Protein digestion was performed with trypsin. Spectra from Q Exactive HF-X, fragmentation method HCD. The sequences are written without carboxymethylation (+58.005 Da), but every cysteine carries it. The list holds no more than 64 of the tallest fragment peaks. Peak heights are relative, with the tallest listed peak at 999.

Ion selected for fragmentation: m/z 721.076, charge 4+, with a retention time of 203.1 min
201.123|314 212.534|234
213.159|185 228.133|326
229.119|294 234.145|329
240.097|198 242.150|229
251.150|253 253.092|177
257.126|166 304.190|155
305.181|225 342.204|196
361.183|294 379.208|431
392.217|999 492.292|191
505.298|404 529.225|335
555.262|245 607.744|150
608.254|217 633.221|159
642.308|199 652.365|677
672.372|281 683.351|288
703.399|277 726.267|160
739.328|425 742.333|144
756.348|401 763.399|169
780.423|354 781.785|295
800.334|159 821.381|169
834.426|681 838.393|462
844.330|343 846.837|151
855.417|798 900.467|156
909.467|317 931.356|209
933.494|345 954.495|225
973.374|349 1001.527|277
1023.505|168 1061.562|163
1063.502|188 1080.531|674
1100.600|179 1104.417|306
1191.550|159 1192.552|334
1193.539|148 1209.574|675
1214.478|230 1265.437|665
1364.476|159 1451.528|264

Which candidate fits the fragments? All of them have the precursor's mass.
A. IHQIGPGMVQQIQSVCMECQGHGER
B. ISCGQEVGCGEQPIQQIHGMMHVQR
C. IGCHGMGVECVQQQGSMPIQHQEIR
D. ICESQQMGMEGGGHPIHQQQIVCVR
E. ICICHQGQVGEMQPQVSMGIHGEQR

Candidate A.

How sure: 0.99
Explained peaks: 251.150 = b2 | 361.183 = y3 | 379.208 = b3 | 492.292 = b4 | 555.262 = y5 | 633.221 = y10^2 | 703.399 = b7 | 726.267 = y12^2 | 781.785 = y13-NH3^2 | 834.426 = b8 | 844.330 = y7 | 846.837 = y14^2 | 933.494 = b9 | 973.374 = y8 | 1061.562 = b10 | 1104.417 = y9 | 1265.437 = y10 | 1364.476 = y11 | 1451.528 = y12